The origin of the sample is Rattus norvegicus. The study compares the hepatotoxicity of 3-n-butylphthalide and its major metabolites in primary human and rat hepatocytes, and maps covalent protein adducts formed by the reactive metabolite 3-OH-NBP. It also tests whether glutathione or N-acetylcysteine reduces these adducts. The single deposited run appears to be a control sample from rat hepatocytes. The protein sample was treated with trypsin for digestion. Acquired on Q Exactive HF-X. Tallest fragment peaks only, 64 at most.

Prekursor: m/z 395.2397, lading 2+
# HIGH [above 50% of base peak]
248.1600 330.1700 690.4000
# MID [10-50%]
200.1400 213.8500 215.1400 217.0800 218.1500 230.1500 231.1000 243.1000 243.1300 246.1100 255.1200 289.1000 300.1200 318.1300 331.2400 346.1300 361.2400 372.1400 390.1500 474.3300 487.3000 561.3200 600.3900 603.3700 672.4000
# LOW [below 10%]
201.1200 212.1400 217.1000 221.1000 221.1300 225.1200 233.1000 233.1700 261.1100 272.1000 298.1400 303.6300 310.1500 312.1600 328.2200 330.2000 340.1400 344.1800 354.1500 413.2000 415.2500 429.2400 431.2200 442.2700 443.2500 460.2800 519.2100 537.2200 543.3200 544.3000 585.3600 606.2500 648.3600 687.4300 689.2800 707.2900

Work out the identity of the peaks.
{"y2-H2O": 230.1500, "y2": 248.1600, "b3-H2O": 298.1400, "internal-LIT": 328.2200, "y3": 361.2400, "b4": 429.2400, "internal-SELI": 443.2500, "y4": 474.3300, "y5-H2O": 585.3600, "y5": 603.3700, "y6-H2O": 672.4000, "y6": 690.4000}

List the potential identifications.
VSELITK (99%)

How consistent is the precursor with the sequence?
m/z calculated: 395.2395. Resulting error: +0.6 ppm.